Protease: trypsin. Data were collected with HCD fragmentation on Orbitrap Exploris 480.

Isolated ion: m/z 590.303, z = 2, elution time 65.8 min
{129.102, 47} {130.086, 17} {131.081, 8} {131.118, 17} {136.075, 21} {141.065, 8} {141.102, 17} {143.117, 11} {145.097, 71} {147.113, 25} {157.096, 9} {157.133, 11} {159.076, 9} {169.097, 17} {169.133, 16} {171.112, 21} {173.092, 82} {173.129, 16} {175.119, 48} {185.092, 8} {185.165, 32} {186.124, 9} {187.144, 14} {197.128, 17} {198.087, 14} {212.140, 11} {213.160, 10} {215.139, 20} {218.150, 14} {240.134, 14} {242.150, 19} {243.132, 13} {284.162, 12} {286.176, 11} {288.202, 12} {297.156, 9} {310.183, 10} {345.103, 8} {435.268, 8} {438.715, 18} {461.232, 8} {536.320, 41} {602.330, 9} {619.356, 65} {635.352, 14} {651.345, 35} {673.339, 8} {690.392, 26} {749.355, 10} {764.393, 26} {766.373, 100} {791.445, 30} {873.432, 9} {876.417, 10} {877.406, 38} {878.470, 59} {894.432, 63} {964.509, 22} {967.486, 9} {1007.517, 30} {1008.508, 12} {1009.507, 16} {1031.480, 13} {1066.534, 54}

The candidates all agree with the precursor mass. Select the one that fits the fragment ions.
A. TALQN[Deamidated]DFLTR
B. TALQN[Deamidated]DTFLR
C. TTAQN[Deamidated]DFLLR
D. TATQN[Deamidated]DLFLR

The peptide is TALQN[Deamidated]DTFLR (B). Series b and y, matched ions: 8 for A, 10 for B, 2 for C and 5 for D.

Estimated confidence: near certain, 99%
Fragment ions:
766.373: y_6
173.092: b_2
145.097: a_2
894.432: y_7
175.119: y_1
536.320: y_4
877.406: y_7-17
651.345: y_5
1007.517: y_8
438.715: y_7-18^2
288.202: y_2
286.176: b_3
876.417: y_7-18
435.268: y_3